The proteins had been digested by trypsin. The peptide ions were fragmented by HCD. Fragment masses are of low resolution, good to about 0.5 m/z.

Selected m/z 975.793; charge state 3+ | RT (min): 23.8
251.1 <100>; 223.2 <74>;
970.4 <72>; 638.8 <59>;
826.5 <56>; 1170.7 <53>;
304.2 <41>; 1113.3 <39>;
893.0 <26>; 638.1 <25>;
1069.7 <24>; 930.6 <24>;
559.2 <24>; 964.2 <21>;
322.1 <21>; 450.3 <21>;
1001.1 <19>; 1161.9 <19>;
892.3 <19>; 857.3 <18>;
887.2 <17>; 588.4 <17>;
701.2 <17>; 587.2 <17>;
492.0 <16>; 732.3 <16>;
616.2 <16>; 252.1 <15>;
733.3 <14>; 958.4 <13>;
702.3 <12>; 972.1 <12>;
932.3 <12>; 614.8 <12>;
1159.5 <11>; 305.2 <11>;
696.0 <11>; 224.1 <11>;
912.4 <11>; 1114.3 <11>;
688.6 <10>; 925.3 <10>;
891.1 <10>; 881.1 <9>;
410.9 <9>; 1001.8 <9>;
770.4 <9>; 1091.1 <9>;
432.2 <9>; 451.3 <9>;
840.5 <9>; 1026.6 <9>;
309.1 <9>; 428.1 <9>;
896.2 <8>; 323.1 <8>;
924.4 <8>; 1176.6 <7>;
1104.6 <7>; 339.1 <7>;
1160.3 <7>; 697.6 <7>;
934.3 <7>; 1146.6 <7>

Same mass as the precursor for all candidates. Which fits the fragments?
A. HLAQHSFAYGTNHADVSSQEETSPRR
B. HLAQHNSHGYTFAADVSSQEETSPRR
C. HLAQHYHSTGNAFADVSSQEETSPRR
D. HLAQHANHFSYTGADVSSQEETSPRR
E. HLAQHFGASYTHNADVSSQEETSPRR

Answer B: HLAQHNSHGYTFAADVSSQEETSPRR. Ion types: b and y; matched: 17 for A, 24 for B, 16 for C, 15 for D and 16 for E.

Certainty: 99%
Explained peaks: 428.1 (y3), 616.2 (y5), 1176.6 (y10), 638.8 (y11^2), 696.0 (y12^2), 840.5 (y15^2), 891.1 (y16^2), 1001.1 (y18^2), 1069.7 (y19^2), 1113.3 (y20^2), 251.1 (b2), 322.1 (b3), 450.3 (b4), 587.2 (b5), 701.2 (b6), 925.3 (b8), 492.0 (b9^2), 697.6 (b12^2), 1026.6 (b19^2), 1091.1 (b20^2), 857.3 (y7-NH3), 1159.5 (y10-NH3), 304.2 (b3-H2O), 432.2 (b4-H2O), 770.4 (b7-H2O), 1146.6 (b21-H2O^2), 223.2 (a2)